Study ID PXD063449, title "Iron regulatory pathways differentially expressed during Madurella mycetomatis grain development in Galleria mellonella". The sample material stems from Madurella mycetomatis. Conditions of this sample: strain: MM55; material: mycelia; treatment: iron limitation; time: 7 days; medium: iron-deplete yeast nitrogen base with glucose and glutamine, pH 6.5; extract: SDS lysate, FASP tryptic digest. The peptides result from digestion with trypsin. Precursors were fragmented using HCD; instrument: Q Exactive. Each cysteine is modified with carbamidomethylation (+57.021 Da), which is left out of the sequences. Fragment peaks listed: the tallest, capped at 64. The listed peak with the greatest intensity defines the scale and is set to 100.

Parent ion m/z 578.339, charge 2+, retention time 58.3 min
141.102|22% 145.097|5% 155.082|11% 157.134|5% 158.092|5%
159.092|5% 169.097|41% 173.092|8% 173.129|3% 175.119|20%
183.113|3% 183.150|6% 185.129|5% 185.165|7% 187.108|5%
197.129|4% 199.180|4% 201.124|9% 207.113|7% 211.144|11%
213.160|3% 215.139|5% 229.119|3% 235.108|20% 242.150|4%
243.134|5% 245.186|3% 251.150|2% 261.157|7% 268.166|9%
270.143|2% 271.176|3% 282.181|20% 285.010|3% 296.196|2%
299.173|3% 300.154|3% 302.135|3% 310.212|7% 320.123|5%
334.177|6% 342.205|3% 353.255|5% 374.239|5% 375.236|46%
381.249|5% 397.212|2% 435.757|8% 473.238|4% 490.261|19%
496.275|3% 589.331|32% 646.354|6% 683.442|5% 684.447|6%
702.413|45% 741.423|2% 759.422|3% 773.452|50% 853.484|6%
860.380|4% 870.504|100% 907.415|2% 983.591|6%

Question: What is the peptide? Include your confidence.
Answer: ATLPALVDSLR
Assignment confidence: 99%
Other possibilities: none in contention

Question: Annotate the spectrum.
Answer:
- int(PA-CO), 141.10
- a2, 145.10
- b2-H2O, 155.08
- int(AL-CO), 157.13
- y1-NH3, 158.09
- int(PA), 169.10
- b2, 173.09
- int(SL-CO), 173.13
- y1, 175.12
- int(SL-H2O), 183.11
- int(LP-CO), 183.15
- int(AL), 185.13
- int(LV-CO), 185.17
- int(TL-H2O), 197.13
- int(SL), 201.12
- int(LP), 211.14
- int(LV), 213.16
- int(TL), 215.14
- b3-H2O, 268.17
- y2-NH3, 271.18
- int(LPA), 282.18
- int(VDS), 302.14
- y3, 375.24
- int(PALV), 381.25
- y8 2+, 435.76
- y4-NH3, 473.24
- y4, 490.26
- int(PALVD), 496.28
- y5, 589.33
- y6, 702.41
- y7, 773.45
- y8-NH3, 853.48
- y8, 870.50
- y9, 983.59
Likely interfering peptide: GALEVPLVIGGK/2 at m/z 576.85, with b3 242.15, y3 261.16, y4 374.24, y7 683.44